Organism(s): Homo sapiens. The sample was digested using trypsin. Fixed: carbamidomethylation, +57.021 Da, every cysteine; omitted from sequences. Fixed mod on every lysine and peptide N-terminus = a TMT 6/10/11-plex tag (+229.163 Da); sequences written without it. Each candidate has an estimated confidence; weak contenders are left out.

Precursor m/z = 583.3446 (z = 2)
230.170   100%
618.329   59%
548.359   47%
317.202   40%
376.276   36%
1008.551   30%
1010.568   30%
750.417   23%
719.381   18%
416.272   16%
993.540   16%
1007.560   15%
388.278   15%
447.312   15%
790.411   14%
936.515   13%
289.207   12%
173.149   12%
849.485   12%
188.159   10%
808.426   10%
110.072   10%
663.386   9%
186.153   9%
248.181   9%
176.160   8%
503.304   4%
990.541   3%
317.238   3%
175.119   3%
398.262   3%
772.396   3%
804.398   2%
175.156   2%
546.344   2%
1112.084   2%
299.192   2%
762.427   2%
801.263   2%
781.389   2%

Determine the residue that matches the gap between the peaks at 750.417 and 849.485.
Measured gap 99.068 versus residue mass 99.068: a match to valine (V).

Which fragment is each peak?
376.276 y1+ +K, 447.312 y2+ +A, 548.359 y3+ +T, 663.386 y4+ +D, 750.417 y5+ +S, 849.485 y6+ +V, 317.202 b1+ +S, 416.272 b2+ +V, 503.304 b3+ +S, 618.329 b4+ +D, 719.381 b5+ +T, 790.411 b6+ +A, 398.262 b2-H2O+, 772.396 b6-H2O+, 289.207 a1+, 388.278 a2+, 230.170 intact tag

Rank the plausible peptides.
SVSDTAK
ID confidence: 0.99

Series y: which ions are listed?
y1, y2, y3, y4, y5 and y6.